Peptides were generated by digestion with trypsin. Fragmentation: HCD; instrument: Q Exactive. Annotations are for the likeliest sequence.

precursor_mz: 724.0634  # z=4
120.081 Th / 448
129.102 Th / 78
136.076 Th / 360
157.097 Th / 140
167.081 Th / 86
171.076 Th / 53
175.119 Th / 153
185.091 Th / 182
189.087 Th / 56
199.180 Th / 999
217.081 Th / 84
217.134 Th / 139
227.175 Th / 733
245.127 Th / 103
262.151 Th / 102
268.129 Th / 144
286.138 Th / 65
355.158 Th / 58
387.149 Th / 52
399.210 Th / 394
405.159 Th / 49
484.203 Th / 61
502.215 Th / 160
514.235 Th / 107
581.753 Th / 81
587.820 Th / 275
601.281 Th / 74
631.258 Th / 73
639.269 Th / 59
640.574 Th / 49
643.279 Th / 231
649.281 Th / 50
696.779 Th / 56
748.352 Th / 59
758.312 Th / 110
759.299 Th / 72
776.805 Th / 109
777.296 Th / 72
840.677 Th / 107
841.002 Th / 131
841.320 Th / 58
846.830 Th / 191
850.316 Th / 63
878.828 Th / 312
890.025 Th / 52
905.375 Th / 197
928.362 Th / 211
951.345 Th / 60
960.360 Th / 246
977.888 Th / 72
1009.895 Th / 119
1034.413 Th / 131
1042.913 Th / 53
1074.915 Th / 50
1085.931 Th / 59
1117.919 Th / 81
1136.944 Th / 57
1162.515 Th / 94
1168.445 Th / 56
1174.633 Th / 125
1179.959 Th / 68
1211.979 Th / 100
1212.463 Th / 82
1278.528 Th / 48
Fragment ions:
120.081 immonium F
136.076 immonium Y
157.097 internal-PS-28
167.081 internal-PS-18
171.076 internal-ST-18
175.119 y1
185.091 internal-PS
189.087 internal-ST
199.180 a2
217.081 internal-SE
227.175 b2
245.127 y2-17
262.151 y2
268.129 internal-PST-18
286.138 internal-PST
399.210 y3
405.159 internal-STSE
502.215 internal-PSTSE
514.235 y4
581.753 y9^2
601.281 internal-PSTSEV
639.269 y10^2
640.574 y15^3
643.279 y5
696.779 y11^2
758.312 y6
776.805 y12^2
840.677 y21^3
841.320 y13-18^2
846.830 y14-64^2
850.316 y13^2
878.828 y14^2
905.375 y7
928.362 y15-64^2
951.345 y15-18^2
960.360 y15^2
1009.895 y16^2
1034.413 y8
1085.931 y18-64^2
1117.919 y18^2
1162.515 y9
1168.445 y19^2
1211.979 y20^2
Call: IIFPSTSEVYGM[Oxidation]C[Carbamidomethyl]DDKEFDEDHSR
ID confidence: 0.99
Molecular formula: C123H181N31O46S2
Theoretical neutral mass: 2892.2218 Da
Error: +0.9 ppm
Cleavages seen: 21 of 23
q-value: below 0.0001